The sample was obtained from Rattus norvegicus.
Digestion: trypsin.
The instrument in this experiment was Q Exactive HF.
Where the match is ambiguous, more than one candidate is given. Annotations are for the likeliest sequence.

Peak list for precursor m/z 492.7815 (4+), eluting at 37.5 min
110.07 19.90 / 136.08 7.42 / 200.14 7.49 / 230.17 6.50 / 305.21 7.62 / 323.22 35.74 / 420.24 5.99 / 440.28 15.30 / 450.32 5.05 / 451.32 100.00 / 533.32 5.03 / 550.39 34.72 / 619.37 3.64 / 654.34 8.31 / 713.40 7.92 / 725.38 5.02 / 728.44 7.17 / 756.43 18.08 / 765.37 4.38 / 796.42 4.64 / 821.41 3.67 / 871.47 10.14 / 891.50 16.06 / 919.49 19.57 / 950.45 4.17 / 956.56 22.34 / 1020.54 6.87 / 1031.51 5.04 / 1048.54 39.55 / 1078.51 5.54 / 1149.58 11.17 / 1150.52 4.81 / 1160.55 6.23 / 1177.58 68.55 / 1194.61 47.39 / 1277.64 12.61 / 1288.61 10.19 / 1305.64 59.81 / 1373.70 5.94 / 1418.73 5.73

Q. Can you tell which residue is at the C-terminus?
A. Residue: lysine (K).

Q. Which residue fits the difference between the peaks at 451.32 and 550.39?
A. The spacing of 99.07 matches valine (V), whose residue mass is 99.07.

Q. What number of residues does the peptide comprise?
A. 11 residues in total.

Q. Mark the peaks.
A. 451.32: y1; 550.39: y2; 619.37: b3; 756.43: b4; 919.49: b5; 1048.54: b6; 1177.58: b7; 1305.64: b8; 1418.73: b9; 1031.51: b6-17; 1160.55: b7-17; 1288.61: b8-17; 728.44: a4; 891.50: a5; 1020.54: a6; 1149.58: a7; 1277.64: a8; 110.07: H immonium; 136.08: Y immonium; 305.21: tag ion

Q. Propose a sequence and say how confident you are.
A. [TMTpro]-NISHYEEQLVK[TMTpro] [0.99]

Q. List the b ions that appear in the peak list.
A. b3, b4, b5, b6, b7, b8 and b9.